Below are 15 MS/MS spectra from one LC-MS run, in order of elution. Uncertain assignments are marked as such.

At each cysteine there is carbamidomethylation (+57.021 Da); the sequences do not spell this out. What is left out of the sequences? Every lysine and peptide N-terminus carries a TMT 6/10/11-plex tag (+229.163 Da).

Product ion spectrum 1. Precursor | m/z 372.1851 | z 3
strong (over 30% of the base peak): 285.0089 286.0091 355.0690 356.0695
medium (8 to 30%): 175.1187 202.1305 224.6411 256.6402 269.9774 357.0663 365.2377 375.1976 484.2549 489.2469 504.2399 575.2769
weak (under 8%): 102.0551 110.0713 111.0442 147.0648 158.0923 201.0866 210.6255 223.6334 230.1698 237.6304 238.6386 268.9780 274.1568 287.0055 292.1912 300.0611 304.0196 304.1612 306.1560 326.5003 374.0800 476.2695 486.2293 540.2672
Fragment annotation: y1 (175.1187), y3 (375.1976), y5 (575.2769), y4 (504.2399), b2 (540.2672), y4-H2O (486.2293), y2 (304.1612), tag ion (230.1698), b2-CH4SO (476.2695), Imm-E (102.0551), y1-NH3 (158.0923)
Rank 1: M(+15.99)YAEAER (probable)
Explained intensity: 17%
Bonds covered: 5 of 6
Protein match: (Fe-S)-binding protein (DQK91_17340, A0A6P1ZEM3)

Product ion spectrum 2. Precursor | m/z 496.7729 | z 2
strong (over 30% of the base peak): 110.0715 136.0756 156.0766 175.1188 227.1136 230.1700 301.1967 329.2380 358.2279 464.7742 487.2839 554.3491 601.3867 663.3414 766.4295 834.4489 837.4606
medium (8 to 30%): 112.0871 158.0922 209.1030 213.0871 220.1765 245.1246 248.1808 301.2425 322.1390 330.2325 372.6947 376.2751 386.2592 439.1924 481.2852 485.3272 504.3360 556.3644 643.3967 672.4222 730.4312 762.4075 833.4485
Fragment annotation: y1 (156.0766), tag ion (230.1700), y2 (227.1136), Imm-H (110.0715), b1 (358.2279), b5 (766.4295), b3 (554.3491), b6 (837.4606), y4 (439.1924), a1 (330.2325), y2-H2O (209.1030)
Rank 1: QPVPDAH (probable)
Explained intensity: 39%
Bonds covered: 4 of 6
Protein match: Sodium:proton antiporter (DQK91_11815, A0A6P1ZIR1)

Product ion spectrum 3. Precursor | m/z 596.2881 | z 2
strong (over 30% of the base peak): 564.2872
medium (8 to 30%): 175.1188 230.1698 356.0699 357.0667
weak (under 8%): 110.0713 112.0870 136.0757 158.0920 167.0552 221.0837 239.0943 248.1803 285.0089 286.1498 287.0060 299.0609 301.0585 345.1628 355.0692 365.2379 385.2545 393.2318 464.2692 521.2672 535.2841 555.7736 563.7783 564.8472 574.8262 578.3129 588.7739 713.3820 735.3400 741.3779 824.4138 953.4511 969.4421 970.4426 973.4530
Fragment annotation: p-CH4SO^2 (564.2872), y1 (175.1188), tag ion (230.1698), a4 (713.3820), b4 (741.3779), b3 (578.3129), Imm-Y (136.0757), b1 (393.2318), b6-CH4SO (953.4511), y1-NH3 (158.0920), a1 (365.2379), y2-H2O (286.1498), b2 (464.2692), y6-CH4SO (735.3400), b5-CH4SO (824.4138), Imm-R-NH3 (112.0870)
Rank 1: YANYM(+15.99)ER (probable)
Explained intensity: 66%
Bonds covered: 5 of 6
Protein match: Tetratricopeptide repeat protein (DQK91_15020, A0A6P1ZE75)

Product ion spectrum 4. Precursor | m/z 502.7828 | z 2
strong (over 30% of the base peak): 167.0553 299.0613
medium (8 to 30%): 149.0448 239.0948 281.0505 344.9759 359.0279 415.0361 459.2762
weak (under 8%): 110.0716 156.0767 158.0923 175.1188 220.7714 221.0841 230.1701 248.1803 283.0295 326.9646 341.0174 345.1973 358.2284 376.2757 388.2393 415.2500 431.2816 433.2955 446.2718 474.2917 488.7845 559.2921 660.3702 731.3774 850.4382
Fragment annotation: y1 (175.1188), y4 (446.2718), tag ion (230.1701), b3 (559.2921), b5 (731.3774), b1 (345.1973), y1-NH3 (158.0923), y6 (660.3702)
Rank 1: DVDTAVR (probable)
Explained intensity: 8%
Bonds covered: 4 of 6
Protein match: Phosphoenolpyruvate synthase (DQK91_06945, A0A6P1ZK04)

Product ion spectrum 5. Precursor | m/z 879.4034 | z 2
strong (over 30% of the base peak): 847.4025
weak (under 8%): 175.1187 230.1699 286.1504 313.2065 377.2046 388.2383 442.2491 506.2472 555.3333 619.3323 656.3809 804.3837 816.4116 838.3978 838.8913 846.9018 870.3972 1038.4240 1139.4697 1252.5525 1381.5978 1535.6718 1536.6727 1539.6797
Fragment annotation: p-CH4SO^2 (847.4025), tag ion (230.1699), y1 (175.1187), b2-CH4SO (442.2491), y9 (1139.4697), y10 (1252.5525), b5-CH4SO (816.4116), y8 (1038.4240), b3-CH4SO (555.3333), b2 (506.2472), y11 (1381.5978), b4-CH4SO (656.3809), b1 (377.2046), p-H2O^2 (870.3972), b3 (619.3323), y2-NH3 (286.1504)
Rank 1: M(+15.99)EITCPNCGFQR (probable)
Explained intensity: 87%
Bonds covered: 5 of 11
Protein match: Chromosome partitioning protein ParA (DQK91_01730, A0A6P1ZQX6)

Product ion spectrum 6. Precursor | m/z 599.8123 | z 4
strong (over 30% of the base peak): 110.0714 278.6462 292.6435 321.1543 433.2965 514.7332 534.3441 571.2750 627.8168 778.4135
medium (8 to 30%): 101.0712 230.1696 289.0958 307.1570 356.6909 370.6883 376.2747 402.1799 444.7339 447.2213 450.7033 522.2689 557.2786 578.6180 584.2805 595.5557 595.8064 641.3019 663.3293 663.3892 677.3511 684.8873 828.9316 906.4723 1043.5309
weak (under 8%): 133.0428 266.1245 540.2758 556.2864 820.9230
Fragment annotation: b4^2 (321.1543), Imm-H (110.0714), b8^2 (571.2750), b3^2 (292.6435), y3 (534.3441), y5 (778.4135), y2 (433.2965), b7^2 (514.7332), b9^2 (627.8168), b5^2 (370.6883), y7^2 (522.2689), y4 (663.3892), b3 (584.2805), y12^2 (828.9316), b13^3 (578.6180), y1 (376.2747), y6 (906.4723), b6^2 (450.7033), p-NH3^4 (595.5557), y7 (1043.5309), tag ion (230.1696), b2 (447.2213), p-NH3^4 iso1 (595.8064), y6-H2O^2 (444.7339), internal CQL (402.1799), b10^2 (677.3511), internal CQ (289.0958), b4 (641.3019), y10^2 (684.8873), Imm-Q (101.0712), Imm-C(cam) (133.0428), b12^3 (540.2758), internal HQ (266.1245), a3 (556.2864)
Rank 1: GCHGVCQLLVHQDETGK (secure)
Explained intensity: 86%
Bonds covered: 15 of 16

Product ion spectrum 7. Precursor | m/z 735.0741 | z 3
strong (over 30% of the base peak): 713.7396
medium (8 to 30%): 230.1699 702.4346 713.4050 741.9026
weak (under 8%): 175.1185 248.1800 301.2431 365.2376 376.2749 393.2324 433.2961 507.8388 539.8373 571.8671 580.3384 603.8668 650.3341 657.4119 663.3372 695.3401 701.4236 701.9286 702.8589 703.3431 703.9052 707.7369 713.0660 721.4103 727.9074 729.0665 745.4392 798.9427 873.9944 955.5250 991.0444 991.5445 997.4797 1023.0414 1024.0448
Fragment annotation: p-CH4SO^3 (713.7396), tag ion (230.1699), b8^2 (741.9026), y4-CH4SO (657.4119), y1 (376.2749), y4 (721.4103), b1 (393.2324), p-H2O^3 (729.0665), y6-CH4SO^2 (571.8671), b6 (997.4797), b3 (650.3341), y8^2 (703.9052), y6^2 (603.8668), a1 (365.2376), y5-CH4SO^2 (507.8388), y5^2 (539.8373)
Rank 1: YQEFAEQKPTM(+15.99)K (probable)
Explained intensity: 68%
Bonds covered: 7 of 11
Protein match: FprA family A-type flavoprotein (DQK91_13865, A0A6P1ZEH7)

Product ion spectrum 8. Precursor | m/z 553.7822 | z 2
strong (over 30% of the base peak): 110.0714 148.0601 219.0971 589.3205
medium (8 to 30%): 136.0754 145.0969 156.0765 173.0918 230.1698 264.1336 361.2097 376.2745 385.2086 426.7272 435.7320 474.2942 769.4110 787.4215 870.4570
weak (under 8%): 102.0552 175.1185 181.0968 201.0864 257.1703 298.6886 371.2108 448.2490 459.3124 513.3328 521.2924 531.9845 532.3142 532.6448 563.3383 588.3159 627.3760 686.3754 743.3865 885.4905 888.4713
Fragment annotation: b3 (589.3205), y1 (148.0601), y2 (219.0971), tag ion (230.1698), internal TA (173.0918), b5-H2O (769.4110), b6-H2O (870.4570), b2 (474.2942), b5 (787.4215), internal TA-CO (145.0969), b1 (361.2097), Imm-E (102.0552), y2-H2O (201.0864), b6 (888.4713), b4 (686.3754)
Rank 1: MIDPTTAE (secure)
Explained intensity: 56%
Bonds covered: 7 of 7
Protein match: DUF4242 domain-containing protein (DQK91_01480, A0A6P1ZKZ9)

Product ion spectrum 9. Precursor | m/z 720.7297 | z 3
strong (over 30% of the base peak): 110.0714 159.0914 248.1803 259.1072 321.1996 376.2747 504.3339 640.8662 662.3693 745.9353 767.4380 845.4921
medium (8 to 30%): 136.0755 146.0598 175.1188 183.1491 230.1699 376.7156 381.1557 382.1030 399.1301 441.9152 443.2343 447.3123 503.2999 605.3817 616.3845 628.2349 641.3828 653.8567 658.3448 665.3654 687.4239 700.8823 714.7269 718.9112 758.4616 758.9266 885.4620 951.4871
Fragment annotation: y3 (504.3339), b7 (845.4921), y4^2 (321.1996), Imm-H (110.0714), y1 (376.2747), y10^2 (658.3448), tag ion (230.1699), b6 (758.4616), y6 (885.4620), b5 (687.4239), b4 (616.3845), Imm-Y (136.0755), y2 (447.3123), y5-H2O^2 (376.7156), p-H2O^3 (714.7269), b3 (503.2999), y6^2 (443.2343)
Rank 1: SSVIAASPGYLDEHGAK (secure)
Explained intensity: 39%
Bonds covered: 10 of 16
Protein match: Histidinol dehydrogenase (hisD, A0ABX6NEK1)

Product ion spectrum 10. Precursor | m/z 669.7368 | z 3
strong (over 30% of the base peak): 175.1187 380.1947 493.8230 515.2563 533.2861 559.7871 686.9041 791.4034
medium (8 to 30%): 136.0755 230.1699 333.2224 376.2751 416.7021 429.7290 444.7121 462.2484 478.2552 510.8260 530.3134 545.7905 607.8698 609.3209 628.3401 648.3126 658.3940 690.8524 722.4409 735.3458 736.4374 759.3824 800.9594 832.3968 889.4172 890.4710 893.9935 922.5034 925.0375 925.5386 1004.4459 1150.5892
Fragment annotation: tag ion (230.1699), y5^2 (510.8260), y1 (376.2751)
Rank 1: TVLSIEDKGETK (uncertain)

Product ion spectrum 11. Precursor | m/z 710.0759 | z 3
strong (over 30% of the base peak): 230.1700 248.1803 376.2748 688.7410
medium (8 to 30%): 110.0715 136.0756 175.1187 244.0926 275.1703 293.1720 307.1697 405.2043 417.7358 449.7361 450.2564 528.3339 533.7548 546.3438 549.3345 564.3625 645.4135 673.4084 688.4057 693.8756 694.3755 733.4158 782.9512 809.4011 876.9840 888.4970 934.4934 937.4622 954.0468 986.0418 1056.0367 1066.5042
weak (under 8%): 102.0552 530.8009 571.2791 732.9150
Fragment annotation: p-CH4SO^3 (688.7410), tag ion (230.1700), y1 (376.2748), y6^2 (564.3625), Imm-Y (136.0756), y4 (673.4084), b11^2 (876.9840), Imm-E (102.0552)
Rank 1: SFM(+15.99)NLYPKPEAK (probable)
Explained intensity: 37%
Bonds covered: 3 of 11

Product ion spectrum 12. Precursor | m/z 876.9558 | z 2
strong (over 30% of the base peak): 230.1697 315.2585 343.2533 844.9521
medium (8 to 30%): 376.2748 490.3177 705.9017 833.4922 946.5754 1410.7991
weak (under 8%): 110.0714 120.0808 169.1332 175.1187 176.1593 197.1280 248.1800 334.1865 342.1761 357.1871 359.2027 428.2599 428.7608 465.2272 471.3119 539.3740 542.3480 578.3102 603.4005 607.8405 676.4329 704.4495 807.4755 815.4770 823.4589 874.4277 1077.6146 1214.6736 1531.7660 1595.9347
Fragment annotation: p-CH4SO^2 (844.9521), b1 (343.2533), tag ion (230.1697), a1 (315.2585), b6 (874.4277), y1 (175.1187), y7-CH4SO (815.4770), b2 (471.3119), Imm-F (120.0808), y3-NH3 (342.1761), b3 (542.3480), y3 (359.2027)
Rank 1: IQAGCDIFLM(+15.99)PSR (secure)
Explained intensity: 62%
Bonds covered: 6 of 12
Protein match: Glycogen synthase (glgA, A0ABX6NBJ3)
Likely also present: IPVHMIETINK, 2+, precursor 877.03. Ions: y1 (376.2748), y2 (490.3177), b3 (539.3740), y3 (603.4005), b4 (676.4329), y4 (704.4495), b5 (807.4755), y5 (833.4922), y6 (946.5754), y7 (1077.6146), y8 (1214.6736), y10 (1410.7991)

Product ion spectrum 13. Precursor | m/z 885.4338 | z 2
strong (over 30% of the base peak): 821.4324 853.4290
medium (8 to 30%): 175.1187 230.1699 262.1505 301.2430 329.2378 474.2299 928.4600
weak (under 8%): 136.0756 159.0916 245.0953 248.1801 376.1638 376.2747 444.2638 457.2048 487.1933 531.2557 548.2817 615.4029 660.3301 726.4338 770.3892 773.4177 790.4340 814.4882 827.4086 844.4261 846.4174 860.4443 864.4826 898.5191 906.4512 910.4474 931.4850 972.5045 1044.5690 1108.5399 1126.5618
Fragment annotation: p-CH4SO^2 (853.4290), a1 (301.2430), tag ion (230.1699), y1 (175.1187), b1 (329.2378), y4-NH3 (531.2557), y4 (548.2817), Imm-W (159.0916), y9 (1108.5399), b8-CH4SO (972.5045)
Rank 1: VM(+15.99)EGGVM(+15.99)AWPFER (probable)
Explained intensity: 43%
Bonds covered: 4 of 12
Likely also present: VDYYGTPTPM(+15.99)NQLASISVPDSR, 3+, precursor 886.11. Ions: y2 (262.1505), b2 (444.2638), y4 (474.2299), y6 (660.3301), b4 (770.3892), y7 (773.4177), b5 (827.4086), y8 (860.4443), b6 (928.4600), y9 (931.4850), y10 (1044.5690), b8 (1126.5618)

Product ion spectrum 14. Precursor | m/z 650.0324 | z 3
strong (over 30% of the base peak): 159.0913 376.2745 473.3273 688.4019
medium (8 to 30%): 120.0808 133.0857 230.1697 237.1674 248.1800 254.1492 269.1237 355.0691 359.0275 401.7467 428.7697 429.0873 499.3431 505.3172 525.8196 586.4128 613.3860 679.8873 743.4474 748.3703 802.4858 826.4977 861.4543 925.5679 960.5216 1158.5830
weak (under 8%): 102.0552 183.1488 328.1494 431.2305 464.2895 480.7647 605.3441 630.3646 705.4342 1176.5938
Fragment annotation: y2 (473.3273), Imm-W (159.0913), y1 (376.2745), tag ion (230.1697), b5 (861.4543), b4 (748.3703), y3 (586.4128), b8-H2O (1158.5830), y2^2 (237.1674), b6 (960.5216), b8 (1176.5938), Imm-E (102.0552)
Rank 1: EYPELVESWLPK (secure)
Explained intensity: 48%
Bonds covered: 7 of 11

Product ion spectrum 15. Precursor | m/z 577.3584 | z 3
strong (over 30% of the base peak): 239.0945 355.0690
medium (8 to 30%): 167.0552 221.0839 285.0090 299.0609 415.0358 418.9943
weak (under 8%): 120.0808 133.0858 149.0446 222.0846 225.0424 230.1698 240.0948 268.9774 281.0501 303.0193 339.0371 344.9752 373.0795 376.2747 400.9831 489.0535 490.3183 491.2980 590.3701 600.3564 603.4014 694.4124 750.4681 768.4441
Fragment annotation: y1 (376.2747), Imm-F (120.0808), b6 (768.4441), y2 (490.3183), b4 (600.3564), tag ion (230.1698), y4 (750.4681), y3 (603.4014)
Rank 1: EAGLPAIVFINK (probable)
Explained intensity: 5%
Bonds covered: 6 of 11
Protein match: Elongation factor G (fusA, A0A6P1ZPD8)

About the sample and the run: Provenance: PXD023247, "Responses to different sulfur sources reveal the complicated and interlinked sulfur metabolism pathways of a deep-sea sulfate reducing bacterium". Source organism: Oceanidesulfovibrio marinus. Recorded for this sample: run type: fraction series; strain: CS1; material: cells. The sample was digested using trypsin. Which instrument and fragmentation? Q Exactive Plus and HCD.